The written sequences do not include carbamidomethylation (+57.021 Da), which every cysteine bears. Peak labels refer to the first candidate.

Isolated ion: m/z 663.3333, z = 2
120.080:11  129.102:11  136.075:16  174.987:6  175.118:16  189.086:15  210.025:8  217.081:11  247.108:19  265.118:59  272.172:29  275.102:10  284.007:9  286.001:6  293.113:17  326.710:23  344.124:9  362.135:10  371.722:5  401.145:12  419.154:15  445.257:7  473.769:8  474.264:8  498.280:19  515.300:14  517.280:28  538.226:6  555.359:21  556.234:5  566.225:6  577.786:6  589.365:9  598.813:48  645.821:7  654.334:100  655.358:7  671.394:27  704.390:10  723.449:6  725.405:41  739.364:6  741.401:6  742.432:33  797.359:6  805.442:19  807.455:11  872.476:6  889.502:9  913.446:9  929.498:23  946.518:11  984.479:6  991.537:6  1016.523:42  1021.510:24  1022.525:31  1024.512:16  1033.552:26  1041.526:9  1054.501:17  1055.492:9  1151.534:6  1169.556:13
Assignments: {"y(1) +R": 175.12, "y(2) +P": 272.17, "y(4) +SR": 515.30, "y(6) +GV": 671.39, "y(7) +A": 742.43, "y(7)++": 371.72, "y(8) +F": 889.50, "y(8)++": 445.26, "y(9) +G": 946.52, "y(9)++": 473.77, "y(10) +S": 1033.55, "y(10)++": 517.28, "y(11)++ +Y": 598.81, "b(2) +EY": 293.11, "b(10)": 1054.50, "b(11) +P": 1151.53, "y(4)-NH3": 498.28, "y(7)-NH3": 725.41, "y(8)-NH3": 872.48, "y(9)-NH3": 929.50, "y(10)-NH3": 1016.52, "b(2)-H2O": 275.10, "b(3)-H2O": 362.14, "b(4)-H2O": 419.15, "b(5)-H2O": 566.23, "a(2)": 265.12, "p-H2O++": 654.33, "imm(F)": 120.08, "imm(Y)": 136.08}
Proposed peptides:
  EYSGFAGVSRPR - very high
Chemical formula: C58H88N18O18
Precursor mass error: -0.3 ppm
Intensity explained: 63%
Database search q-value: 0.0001
Source protein: Bcl-2-associated transcription factor 1 (BCLAF1, Q9NYF8)
Position in protein: 785-796
Taxon: Homo sapiens
Residues whose order the peaks leave open: G7-V8, S9-R10

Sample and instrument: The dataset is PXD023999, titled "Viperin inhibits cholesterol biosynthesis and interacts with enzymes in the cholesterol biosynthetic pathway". Derived from Homo sapiens. The sample: strain: HEK293T; material: cells; genotype: 3x-FLAG empty vector; treatment: anti-FLAG pull-down; extract: anti-FLAG immunoprecipitation. Digested with trypsin. Fragmentation by HCD; spectra measured on Orbitrap Fusion.